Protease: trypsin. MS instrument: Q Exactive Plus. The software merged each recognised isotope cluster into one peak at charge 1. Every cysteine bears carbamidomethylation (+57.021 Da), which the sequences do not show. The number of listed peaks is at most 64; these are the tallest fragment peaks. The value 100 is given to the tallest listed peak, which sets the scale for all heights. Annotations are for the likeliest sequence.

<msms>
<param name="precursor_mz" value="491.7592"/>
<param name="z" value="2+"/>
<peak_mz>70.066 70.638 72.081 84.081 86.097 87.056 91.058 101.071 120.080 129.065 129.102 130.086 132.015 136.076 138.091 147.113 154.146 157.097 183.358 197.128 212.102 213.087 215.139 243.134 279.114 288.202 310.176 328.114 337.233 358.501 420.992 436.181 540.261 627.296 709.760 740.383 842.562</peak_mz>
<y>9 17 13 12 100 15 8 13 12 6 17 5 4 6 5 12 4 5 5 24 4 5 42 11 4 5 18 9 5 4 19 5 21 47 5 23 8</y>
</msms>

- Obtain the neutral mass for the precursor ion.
  Computed: 981.504 Da. Method: (m/z − 1.00728) × 2.

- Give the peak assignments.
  {"imm K-NH3": 84.081, "imm L/I": 86.097, "y1-H2O+": 129.102, "y1-NH3+": 130.086, "imm Y": 136.076, "y1+": 147.113, "a2+": 215.139, "b2+": 243.134, "y2+": 310.176, "y4+": 540.261, "y5+": 627.296, "y6+": 740.383}

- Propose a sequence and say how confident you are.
  EILSTEYK - 99%

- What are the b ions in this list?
  b2.

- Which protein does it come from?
  Putative beta-lactamase-inhibitor-like, PepSY-like (SAMN05444388_10388, A0A1M5KIF4), residues 58 to 65; number of other genes with the same peptide: 1.

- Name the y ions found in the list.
  y1, y2, y4, y5 and y6.

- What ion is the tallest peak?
  The ion imm L/I gives the peak at m/z 86.097; it corresponds to the immonium ion of leucine or isoleucine.